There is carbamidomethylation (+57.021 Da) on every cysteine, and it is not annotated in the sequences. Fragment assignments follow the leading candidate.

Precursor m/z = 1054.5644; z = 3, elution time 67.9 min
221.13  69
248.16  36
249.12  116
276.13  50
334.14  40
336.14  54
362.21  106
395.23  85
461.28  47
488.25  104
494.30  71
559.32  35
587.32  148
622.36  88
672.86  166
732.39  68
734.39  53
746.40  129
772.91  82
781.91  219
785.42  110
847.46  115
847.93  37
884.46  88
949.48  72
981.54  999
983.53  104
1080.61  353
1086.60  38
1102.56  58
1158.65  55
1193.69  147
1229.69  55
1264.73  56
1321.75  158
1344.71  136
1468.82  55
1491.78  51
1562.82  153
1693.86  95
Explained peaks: 248.16 y2, 395.23 y3, 494.30 y4, 622.36 y6, 785.42 y7, 981.54 y9, 1080.61 y10, 1193.69 y11, 1264.73 y12, 1321.75 y13, 1468.82 y14, 249.12 b2, 362.21 b3, 461.28 b4, 1158.65 b10, 1229.69 b11, 1344.71 b12, 672.86 b12++, 1491.78 b13, 746.40 b13++, 1562.82 b14, 781.91 b14++, 1693.86 b15, 949.48 b17++, 772.91 b14-H2O++, 221.13 a2, 276.13 internal FGA, 334.14 internal ADF, 336.14 internal MFG, 488.25 internal PVYGA, 587.32 internal PVYGAV
ID: TFLVTERPTIADFAMFGALVPVYGAVFTK [0.99]
Formula: C151H229N33O39S | Precursor error: +1.3 ppm | Bond coverage: 19 of 28 | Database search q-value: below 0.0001 | Residues whose order the peaks leave open: T1-F2, T5-I10, P21-V22, G24-A25, T28-K29

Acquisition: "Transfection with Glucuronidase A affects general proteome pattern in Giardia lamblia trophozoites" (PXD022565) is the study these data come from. The biological material was derived from Giardia duodenalis assemblage B. Conditions of this sample: strain: WBC6; material: trophozoites; genotype: wild type (untransfected); medium: modified TYI-S-33. enzyme=trypsin. Fragmentation by HCD; spectra measured on Q Exactive HF.